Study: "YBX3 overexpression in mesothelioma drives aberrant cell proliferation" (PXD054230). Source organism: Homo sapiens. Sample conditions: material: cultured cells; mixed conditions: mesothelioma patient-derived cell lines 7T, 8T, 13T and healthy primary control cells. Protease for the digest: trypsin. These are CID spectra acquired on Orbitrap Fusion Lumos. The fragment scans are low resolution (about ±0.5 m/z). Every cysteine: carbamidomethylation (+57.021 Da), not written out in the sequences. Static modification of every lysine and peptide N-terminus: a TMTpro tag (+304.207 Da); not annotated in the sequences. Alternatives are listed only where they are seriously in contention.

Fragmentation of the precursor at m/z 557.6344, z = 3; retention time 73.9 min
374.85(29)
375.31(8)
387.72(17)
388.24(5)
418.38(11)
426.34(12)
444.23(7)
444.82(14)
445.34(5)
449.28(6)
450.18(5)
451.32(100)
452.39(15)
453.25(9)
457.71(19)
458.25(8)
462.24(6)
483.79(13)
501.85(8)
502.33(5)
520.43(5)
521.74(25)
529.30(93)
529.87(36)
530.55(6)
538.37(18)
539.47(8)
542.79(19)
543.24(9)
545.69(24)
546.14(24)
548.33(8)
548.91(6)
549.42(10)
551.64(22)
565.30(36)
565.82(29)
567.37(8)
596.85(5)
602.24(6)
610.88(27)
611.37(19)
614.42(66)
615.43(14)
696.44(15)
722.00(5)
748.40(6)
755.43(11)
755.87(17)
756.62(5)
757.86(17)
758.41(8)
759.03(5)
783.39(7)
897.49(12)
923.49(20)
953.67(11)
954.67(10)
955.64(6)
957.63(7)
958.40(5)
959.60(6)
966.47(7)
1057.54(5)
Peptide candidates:
* LMFSNCYK (99%)
PTMs: only the fixed ones
Chemical formula: C63[13C]14H121N13[15N]4O19S2
Calculated mass: 1669.8817 Da
Error: -0.2 ppm
Cleavages seen: 7 of 7
Neutral mass: 1669.881 Da
Stretches of unproven order: none
Fragment ions: 451.32 y1, 614.42 y2, 387.72 y3²⁺, 444.82 y4²⁺, 418.38 b1, 549.42 b2, 696.44 b3, 783.39 b4, 897.49 b5, 449.28 b5²⁺, 1057.54 b6, 529.30 b6²⁺, 610.88 b7²⁺, 452.39 y1 13C, 615.43 y2 13C